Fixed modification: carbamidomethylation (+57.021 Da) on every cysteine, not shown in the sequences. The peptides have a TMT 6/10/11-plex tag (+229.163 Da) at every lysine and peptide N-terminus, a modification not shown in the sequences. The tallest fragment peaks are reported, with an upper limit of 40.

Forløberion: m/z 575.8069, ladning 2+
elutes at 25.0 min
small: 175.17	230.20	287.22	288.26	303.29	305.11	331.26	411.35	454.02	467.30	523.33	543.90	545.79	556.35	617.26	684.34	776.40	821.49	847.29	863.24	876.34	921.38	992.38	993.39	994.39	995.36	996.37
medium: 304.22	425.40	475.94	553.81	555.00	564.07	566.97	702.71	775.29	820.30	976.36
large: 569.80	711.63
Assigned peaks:
y1 175.17
y2 304.22
y3 467.30
y6 820.30
b1 331.26
b3 556.35
b4 684.34
b5 847.29
b6 976.36
y2-NH3 287.22
a1 303.29
precursor-H2O(2+) 566.97
y6 M+1 821.49
Peptide call: TPQQYER (0.95)
Modified residues: only the fixed ones; Calculated monoisotopic mass: 1149.5981 Da; Bonds covered: 5 of 6; Organism: Mus musculus

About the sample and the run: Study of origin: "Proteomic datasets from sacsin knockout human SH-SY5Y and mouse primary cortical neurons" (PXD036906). The sample comes from Mus musculus. The proteins were cleaved with trypsin. The technique used to fragment the peptides was CID. MS2 resolution: low (0.5 m/z tolerance).